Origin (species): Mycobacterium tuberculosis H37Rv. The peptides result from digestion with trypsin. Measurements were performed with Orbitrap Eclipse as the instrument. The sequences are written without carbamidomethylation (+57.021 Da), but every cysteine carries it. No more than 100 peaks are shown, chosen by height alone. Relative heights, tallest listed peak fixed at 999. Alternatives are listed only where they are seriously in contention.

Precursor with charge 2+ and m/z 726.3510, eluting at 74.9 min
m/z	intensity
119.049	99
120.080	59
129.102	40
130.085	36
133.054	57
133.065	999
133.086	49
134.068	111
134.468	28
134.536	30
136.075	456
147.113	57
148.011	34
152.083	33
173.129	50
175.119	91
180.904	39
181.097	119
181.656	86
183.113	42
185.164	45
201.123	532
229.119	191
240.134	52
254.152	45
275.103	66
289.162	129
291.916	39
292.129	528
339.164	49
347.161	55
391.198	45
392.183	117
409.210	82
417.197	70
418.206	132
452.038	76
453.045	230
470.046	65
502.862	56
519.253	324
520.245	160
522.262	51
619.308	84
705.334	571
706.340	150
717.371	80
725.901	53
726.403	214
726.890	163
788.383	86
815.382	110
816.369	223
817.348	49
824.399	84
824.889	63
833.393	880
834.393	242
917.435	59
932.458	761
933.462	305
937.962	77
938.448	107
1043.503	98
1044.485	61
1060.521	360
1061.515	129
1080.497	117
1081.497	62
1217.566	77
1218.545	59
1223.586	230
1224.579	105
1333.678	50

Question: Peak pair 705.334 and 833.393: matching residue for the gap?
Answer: The spacing of 128.059 matches glutamine (Q), whose residue mass is 128.059.

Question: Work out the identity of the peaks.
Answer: 175.119 -> y1 | 289.162 -> y3 | 418.206 -> y4 | 519.253 -> y5 | 705.334 -> y6 | 833.393 -> y7 | 417.197 -> y7(2+) | 932.458 -> y8 | 1060.521 -> y9 | 1223.586 -> y10 | 229.119 -> b2 | 392.183 -> b3 | 520.245 -> b4 | 619.308 -> b5 | 815.382 -> y7-H2O | 816.369 -> y7-NH3 | 1043.503 -> y9-NH3 | 201.123 -> a2 | 292.129 -> int(YQ) | 391.198 -> int(YQV) | 136.075 -> Y immonium | 706.340 -> y6+i | 834.393 -> y7+i | 933.462 -> y8+i | 1061.515 -> y9+i

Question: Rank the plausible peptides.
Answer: DIYQVQWTEGGR (firm, 99%)

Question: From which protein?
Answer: Iron-sulfur cluster assembly SufBD family protein Rv1461 (Rv1461, P9WFP7), residues 552 to 563.

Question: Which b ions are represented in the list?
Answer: b2, b3, b4 and b5.

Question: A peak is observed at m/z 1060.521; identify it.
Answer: m/z: 1060.521 | Ion: y9 | Description: the last 9 residues (QVQWTEGGR), charge 1+

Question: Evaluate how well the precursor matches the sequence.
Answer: The expected m/z is 726.3493, making the error +2.3 ppm.